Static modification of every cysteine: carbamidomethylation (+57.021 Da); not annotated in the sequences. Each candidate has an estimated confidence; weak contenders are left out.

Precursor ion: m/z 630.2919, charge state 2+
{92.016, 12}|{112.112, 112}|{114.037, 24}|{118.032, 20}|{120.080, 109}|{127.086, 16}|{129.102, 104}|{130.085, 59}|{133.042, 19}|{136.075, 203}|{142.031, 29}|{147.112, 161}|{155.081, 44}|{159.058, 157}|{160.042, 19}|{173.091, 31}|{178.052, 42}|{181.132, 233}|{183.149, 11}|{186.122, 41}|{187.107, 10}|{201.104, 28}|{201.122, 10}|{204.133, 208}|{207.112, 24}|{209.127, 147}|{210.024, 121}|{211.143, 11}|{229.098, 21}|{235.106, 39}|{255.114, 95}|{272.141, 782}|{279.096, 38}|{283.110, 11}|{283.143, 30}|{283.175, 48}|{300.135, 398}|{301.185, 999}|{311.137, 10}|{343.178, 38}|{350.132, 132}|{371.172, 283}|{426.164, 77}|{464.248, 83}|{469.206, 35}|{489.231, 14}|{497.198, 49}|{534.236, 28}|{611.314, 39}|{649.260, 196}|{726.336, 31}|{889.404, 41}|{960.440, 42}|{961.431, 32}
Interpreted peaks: 147.112: y1, 204.133: y2, 301.185: y3, 464.248: y4, 611.314: y5, 726.336: y6, 889.404: y7, 960.440: y8, 300.135: b2, 371.172: b3, 534.236: b4, 649.260: b5, 129.102: y1-H2O, 130.085: y1-NH3, 186.122: y2-H2O, 187.107: y2-NH3, 283.175: y3-H2O, 159.058: a1, 272.141: a2, 343.178: a3, 127.086: int PG-CO, 155.081: int PG, 207.112: int AY-CO, 235.106: int AY, 279.096: int YD, 283.143: int FY-CO, 311.137: int FY, 350.132: int AYD, 426.164: int YDF, 497.198: int AYDF, 120.080: F immonium, 133.042: C(cam) immonium, 136.075: Y immonium
Ranking:
  (+26)-CLAYDFYPGK [good]
Matched intensity: 81%
Protein: Zinc-alpha-2-glycoprotein (AZGP1, P25311)
Residues: 225-234
Protein's organism: Homo sapiens
Precursor neutral mass: 1258.569 Da
Residues whose order the peaks leave open: C1-L2

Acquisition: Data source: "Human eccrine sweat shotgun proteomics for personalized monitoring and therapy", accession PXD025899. The sample material stems from Homo sapiens. Sample conditions: material: eccrine sweat; clinical group: healthy. Digested with trypsin. Run on Q Exactive Plus. Fragments with a clear isotope pattern were recalculated as singly charged ions.